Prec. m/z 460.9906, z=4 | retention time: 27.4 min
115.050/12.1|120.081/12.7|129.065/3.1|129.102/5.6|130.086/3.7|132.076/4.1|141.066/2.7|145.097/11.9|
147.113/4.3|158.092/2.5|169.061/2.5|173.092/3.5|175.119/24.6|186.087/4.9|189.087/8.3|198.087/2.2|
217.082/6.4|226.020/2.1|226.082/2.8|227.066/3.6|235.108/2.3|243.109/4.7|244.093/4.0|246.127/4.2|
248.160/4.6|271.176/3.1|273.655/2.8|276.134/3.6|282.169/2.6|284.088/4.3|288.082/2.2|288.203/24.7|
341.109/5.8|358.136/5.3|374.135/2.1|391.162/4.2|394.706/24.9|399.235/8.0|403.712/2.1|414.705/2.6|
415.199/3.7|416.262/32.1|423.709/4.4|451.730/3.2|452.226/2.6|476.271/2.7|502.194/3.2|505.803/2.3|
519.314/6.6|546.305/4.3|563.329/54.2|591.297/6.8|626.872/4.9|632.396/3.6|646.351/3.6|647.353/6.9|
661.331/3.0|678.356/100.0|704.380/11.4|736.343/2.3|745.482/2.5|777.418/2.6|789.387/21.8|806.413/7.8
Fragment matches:
* 789.387 = b16-H2O++
* 145.097 = a2+
* 519.314 = y5+
* 129.102 = y1-H2O+
* 626.872 = y12++
* 147.113 = y1+
* 130.086 = y1-NH3+
* 632.396 = y6+
* 173.092 = b2+
* 777.418 = y15++
* 745.482 = y7+
* 505.803 = y9++
Putative peptide: TADGDEGGKHQLITATVK (fairly confident, 90%)
PTMs: none | Calculated mass: 1839.9327 Da | Intensity explained: 14% | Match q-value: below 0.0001 | Residues the ladder does not order: T1-A2, G4-E6, G7-K9, H10-Q11, T14-V17
Likely interfering peptide: GGQDFQIR [z=2] - b2+ 115.050, y1+ 175.119, b3+ 243.109, y2+ 288.203, b4+ 358.136, y3+ 416.262, y4+ 563.329, y5+ 678.356, y6+ 806.413

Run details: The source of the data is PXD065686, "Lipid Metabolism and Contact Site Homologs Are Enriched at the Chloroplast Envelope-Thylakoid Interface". Source species: Lathyrus oleraceus. Enzyme: trypsin. Instrument of acquisition: Orbitrap Eclipse.